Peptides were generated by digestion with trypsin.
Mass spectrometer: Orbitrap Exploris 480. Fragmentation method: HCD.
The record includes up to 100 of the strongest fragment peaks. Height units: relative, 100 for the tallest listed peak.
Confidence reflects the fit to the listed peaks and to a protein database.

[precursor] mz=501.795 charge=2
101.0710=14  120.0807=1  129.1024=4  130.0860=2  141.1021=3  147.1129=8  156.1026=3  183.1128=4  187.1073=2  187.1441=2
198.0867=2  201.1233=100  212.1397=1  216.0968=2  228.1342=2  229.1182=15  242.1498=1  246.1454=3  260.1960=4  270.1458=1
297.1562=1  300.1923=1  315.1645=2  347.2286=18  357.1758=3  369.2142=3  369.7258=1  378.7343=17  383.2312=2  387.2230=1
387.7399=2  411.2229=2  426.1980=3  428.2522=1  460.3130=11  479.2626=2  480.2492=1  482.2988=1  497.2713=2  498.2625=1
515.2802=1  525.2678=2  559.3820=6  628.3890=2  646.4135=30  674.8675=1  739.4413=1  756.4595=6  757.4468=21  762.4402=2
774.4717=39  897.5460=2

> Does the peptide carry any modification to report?
None.

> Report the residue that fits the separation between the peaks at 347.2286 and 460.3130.
Gap 113.0844: leucine or isoleucine (L/I), residue mass 113.0841.

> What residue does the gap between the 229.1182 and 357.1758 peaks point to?
The observed gap, 128.0576, agrees with the residue mass of glutamine (Q), 128.0586.

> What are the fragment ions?
201.12 a2, 774.47 y7, 646.41 y6, 757.45 y7-17, 347.23 y3, 378.73 y7-18^2, 229.12 b2, 101.07 Imm-Q, 460.31 y4, 147.11 y1, 559.38 y5, 756.46 y7-18, 260.20 y2, 129.10 y1-18, 357.18 b3, 426.20 b4-18, 387.74 y7^2, 216.10 internal QS, 315.16 internal QSV, 130.09 y1-17, 198.09 internal QS-18, 525.27 b5-18, 187.11 internal SV, 387.22 internal SVIS, 300.19 internal SVI, 242.15 internal IQ, 428.25 internal IQSV, 297.16 internal QSV-18

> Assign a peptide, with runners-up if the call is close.
#1 DIQSVISLK	almost certain

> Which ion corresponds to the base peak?
For m/z 201.1233, the assignment is a2: the first 2 residues (DI), charge 1+, minus CO.

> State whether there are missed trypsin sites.
No missed sites.

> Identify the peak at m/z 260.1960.
The ion y2 accounts for m/z 260.1960: the last 2 residues (LK), charge 1+.

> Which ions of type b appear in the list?
b2 and b3.